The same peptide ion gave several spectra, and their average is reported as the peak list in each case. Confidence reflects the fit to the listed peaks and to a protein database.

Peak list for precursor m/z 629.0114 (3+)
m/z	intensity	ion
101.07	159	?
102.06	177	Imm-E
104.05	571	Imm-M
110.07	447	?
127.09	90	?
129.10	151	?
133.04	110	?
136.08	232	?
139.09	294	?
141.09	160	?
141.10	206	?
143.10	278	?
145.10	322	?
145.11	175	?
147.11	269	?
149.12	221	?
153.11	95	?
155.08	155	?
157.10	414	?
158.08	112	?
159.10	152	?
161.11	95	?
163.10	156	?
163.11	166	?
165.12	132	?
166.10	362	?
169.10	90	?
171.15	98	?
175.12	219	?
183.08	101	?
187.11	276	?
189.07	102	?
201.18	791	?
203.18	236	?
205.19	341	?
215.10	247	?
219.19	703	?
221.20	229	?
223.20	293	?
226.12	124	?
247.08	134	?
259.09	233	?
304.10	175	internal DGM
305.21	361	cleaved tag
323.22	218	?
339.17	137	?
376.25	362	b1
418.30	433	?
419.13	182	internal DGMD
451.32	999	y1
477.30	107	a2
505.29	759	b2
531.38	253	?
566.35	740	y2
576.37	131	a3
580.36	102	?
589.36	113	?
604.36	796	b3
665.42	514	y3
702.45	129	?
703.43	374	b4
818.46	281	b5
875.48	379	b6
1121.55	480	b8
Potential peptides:
- [iTRAQ8plex]-AEVVDGMDVVDK[iTRAQ8plex] - confident
Modified residues: an iTRAQ 8-plex tag on the N-terminus and an iTRAQ 8-plex tag on K12
Elemental formula: C67[13C]14H137N19[15N]2O27S
Calculated monoisotopic mass: 1884.0124 Da
Intensity explained: 41%
Bonds covered: 10 of 11
Protein match: Peptidyl-prolyl cis-trans isomerase B (ppiB, P23869)
Location: 124-135
Residues the ladder does not order: M7-D8

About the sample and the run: The specimen is from Escherichia coli. MS2 fragmentation method: HCD.